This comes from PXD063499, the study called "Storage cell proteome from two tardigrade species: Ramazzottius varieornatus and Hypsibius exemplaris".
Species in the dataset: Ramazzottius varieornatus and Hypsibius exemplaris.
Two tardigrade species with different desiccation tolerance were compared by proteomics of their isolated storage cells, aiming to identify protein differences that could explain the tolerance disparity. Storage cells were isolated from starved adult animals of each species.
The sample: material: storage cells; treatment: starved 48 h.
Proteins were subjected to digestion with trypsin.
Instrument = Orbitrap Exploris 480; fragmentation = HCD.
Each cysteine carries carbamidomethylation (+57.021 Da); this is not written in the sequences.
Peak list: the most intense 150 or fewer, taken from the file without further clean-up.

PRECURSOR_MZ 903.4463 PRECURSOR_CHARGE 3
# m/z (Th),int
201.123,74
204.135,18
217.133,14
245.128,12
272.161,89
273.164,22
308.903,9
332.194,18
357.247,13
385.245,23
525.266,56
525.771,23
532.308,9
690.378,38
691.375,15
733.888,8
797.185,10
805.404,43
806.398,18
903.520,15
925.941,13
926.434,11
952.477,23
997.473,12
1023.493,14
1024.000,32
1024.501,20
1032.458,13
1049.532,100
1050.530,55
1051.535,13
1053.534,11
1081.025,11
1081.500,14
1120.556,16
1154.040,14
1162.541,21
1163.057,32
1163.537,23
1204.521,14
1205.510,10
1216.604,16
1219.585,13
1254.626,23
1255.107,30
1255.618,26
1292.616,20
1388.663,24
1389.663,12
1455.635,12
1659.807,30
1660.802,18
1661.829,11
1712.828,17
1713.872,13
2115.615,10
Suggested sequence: SIAIYDPVHGTVYGDAPFDGTSLQGK
Confidence in the match: 0.99
Competing matches: none in contention
Mass error: +1.5 ppm
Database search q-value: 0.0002
Precursor neutral mass: 2707.317 Da
Order not shown by the fragments: S1-I2, P7-H9, T11-Y13, G14-D15, G20-T21, S22-L23, G25-K26
Peak identities:
mz,ion
204.135,y2
332.194,y3
532.308,y5
690.378,y7
805.404,y8
952.477,y9
1049.532,y10
525.266,y10^2
1120.556,y11
1292.616,y13
1712.828,y17
1023.493,y20^2
1081.025,y21^2
1162.541,y22^2
1254.626,y24^2
201.123,b2
272.161,b3
385.245,b4
1053.534,b10
1659.807,b16
1154.040,y22-NH3^2
357.247,a4
217.133,int PF-CO
245.128,int PF
273.164,b3 M+1
525.771,y10^2 M+1
691.375,y7 M+1
1024.000,y20^2 M+1
1024.501,y20^2 M+2
1050.530,y10 M+1
1051.535,y10 M+2
1660.802,b16 M+1